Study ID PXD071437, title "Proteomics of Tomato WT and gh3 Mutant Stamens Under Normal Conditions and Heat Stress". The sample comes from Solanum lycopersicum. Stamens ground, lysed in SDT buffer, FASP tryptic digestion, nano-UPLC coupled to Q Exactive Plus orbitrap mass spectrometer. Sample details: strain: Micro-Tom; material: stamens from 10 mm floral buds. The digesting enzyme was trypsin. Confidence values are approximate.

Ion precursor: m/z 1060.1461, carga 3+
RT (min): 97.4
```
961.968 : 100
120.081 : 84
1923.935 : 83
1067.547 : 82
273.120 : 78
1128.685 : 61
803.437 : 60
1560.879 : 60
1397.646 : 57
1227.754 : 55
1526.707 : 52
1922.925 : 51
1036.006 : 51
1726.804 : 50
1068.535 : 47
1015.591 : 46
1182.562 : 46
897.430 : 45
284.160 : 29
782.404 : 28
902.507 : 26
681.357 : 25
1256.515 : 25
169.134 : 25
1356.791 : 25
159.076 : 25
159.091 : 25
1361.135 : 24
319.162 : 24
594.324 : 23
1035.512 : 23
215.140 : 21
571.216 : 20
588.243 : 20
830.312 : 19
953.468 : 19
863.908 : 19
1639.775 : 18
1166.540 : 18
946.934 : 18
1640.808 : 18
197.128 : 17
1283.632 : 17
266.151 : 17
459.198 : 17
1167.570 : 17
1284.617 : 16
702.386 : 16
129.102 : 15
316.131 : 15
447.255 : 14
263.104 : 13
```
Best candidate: TGNWEC[Carbamidomethyl]VDFFPVSLENTDGLDTSFKGDK
P(correct): 0.99
Molecular formula: C140H204N34O49S
Calculated monoisotopic mass: 3177.4237 Da
Precursor error: -2.3 ppm
Bonds covered: 20 of 27
From protein: Beta-fructofuranosidase (A0A3Q7IMP2)
Position in protein: 786-813
Organism: Solanum lycopersicum
Labelled peaks: 961.968 -> y18^2+ | 120.081 -> immonium F | 1923.935 -> y18 iso1 | 1067.547 -> y10 | 273.120 -> b3 | 1397.646 -> y13 | 1526.707 -> y14 | 1922.925 -> y18 | 1036.006 -> y19^2+ iso1 | 1726.804 -> y16 | 1182.562 -> y11 | 897.430 -> y8 | 284.160 -> int(PVS) | 782.404 -> y7 | 681.357 -> y6 | 1256.515 -> b10 | 169.134 -> int(PV-CO) | 159.076 -> b2 | 159.091 -> immonium W | 319.162 -> y3 | 594.324 -> y5 | 1035.512 -> y19^2+ | 571.216 -> b5-NH3 | 588.243 -> b5 | 830.312 -> b7-NH3 | 953.468 -> y18-NH3^2+ | 863.908 -> y16^2+ | 1639.775 -> y15 | 1166.540 -> y21^2+ | 197.128 -> int(PV) | 1283.632 -> y12 | 266.151 -> int(PVS-H2O) | 459.198 -> b4 | 129.102 -> y1-H2O | 316.131 -> int(WE) | 447.255 -> y4 | 263.104 -> int(DF)
Apparently also in the isolation window: ELTSQGFEVILVTSGAVGVGR (2+), giving 702.386 -> y8 | 803.437 -> y9 | 902.507 -> y10 | 1015.591 -> y11 | 1356.791 -> y14 | 1560.879 -> y16